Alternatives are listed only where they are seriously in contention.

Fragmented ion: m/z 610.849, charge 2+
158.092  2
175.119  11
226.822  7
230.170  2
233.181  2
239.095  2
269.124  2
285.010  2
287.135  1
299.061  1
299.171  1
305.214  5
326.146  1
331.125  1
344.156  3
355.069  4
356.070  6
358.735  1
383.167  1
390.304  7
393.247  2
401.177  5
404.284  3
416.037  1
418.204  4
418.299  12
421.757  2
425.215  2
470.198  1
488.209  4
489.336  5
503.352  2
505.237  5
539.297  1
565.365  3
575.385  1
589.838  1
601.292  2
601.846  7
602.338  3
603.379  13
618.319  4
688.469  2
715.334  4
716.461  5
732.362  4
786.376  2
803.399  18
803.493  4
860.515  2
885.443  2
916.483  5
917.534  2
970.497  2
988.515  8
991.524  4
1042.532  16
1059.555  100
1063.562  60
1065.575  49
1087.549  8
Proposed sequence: [TMTpro]-IANLSGGER
Reliability: firm
Mods: a TMTpro tag on the N-terminus
Monoisotopic mass: 1219.6845 Da
Matched intensity: 31%
Backbone bonds with an ion: 8 of 8
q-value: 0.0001
Observed mass: 1219.683 Da
Order taken from the database: none
Explained peaks:
175.119 y1
418.204 y4
505.237 y5
618.319 y6
732.362 y7
803.399 y8
418.299 b1
489.336 b2
603.379 b3
716.461 b4
803.493 b5
860.515 b6
917.534 b7
158.092 y1-NH3
287.135 y2-NH3
344.156 y3-NH3
401.177 y4-NH3
488.209 y5-NH3
601.292 y6-NH3
715.334 y7-NH3
786.376 y8-NH3
390.304 a1
575.385 a3
688.469 a4
601.846 parent-H2O++
602.338 parent-NH3++
299.171 internal ANL
331.125 internal SGGE
305.214 cleaved tag

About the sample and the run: The protein sample was treated with trypsin for digestion. Spectra from Orbitrap Fusion Lumos.